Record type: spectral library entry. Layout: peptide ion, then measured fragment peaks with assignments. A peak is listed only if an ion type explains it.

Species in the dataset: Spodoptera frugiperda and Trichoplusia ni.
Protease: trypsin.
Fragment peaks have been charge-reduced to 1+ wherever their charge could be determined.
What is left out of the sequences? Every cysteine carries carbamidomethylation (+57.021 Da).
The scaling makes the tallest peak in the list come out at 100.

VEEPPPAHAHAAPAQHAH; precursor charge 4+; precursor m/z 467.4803
110.07	100	imm(H)
156.08	65	y1
201.12	78	a2
209.11	13	y2-H2O
227.11	21	y2
229.12	60	b2
297.16	10	int. PAQ
364.17	9	y3
377.19	16	int. PAHA
505.25	16	int. PAQHA
563.26	6	y5
585.29	8	int. PAHAHA
611.30	16	int. PPAHAH
660.32	66	y6
731.36	7	y7
802.39	12	y8
939.45	6	y9
1315.64	17	y13
1412.69	33	y14
Conf.: 99%